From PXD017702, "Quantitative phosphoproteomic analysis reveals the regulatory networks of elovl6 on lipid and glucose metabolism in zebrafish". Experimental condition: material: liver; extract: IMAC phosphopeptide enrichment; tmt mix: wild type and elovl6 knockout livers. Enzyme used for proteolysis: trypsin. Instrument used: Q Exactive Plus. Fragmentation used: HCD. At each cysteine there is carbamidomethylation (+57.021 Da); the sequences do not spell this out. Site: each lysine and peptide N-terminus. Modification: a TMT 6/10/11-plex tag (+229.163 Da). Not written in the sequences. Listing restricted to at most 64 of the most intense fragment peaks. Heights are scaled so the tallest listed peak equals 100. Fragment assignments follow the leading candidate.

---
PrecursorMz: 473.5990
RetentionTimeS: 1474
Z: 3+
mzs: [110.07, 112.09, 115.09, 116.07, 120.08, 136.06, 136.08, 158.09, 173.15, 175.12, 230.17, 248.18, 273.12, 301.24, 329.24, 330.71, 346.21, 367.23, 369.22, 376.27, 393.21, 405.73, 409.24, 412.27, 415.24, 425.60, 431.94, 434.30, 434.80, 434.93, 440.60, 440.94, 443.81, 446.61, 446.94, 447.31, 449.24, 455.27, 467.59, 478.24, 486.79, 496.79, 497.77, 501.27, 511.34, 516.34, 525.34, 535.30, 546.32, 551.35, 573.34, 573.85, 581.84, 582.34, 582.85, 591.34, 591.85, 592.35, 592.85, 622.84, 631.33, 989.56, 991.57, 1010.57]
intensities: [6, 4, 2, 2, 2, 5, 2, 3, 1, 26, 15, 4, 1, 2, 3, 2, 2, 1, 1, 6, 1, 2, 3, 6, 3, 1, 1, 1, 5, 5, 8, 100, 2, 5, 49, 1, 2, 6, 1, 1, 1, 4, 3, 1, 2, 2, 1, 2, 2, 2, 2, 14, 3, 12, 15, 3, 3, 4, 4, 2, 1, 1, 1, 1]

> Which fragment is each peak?
Imm-R-17	112.09
Imm-Y	136.08
y1-17	158.09
y1	175.12
cleaved tag	230.17
y2-17	273.12
a1	301.24
b1	329.24
y4^2+	405.73
b2-98	412.27
b4-98^2+	434.80
precursor-98^3+	440.94
y5^2+	455.27
precursor-18^3+	467.59
y6-98^2+	496.79
b3-98	511.34
b5-98^2+	516.34
b6-98^2+	573.85
b6^2+	622.84

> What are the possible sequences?
VT[Phospho]VKYDR (99%)

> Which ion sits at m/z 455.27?
It is y5^2+ at m/z 455.27: the last 5 residues (VKYDR), charge 2+.

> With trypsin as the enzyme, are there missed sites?
1, on the C-terminal side of K4.

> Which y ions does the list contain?
y1, y4 and y5.

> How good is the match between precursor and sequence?
Theoretical m/z = 473.5985, thus error = +1.1 ppm.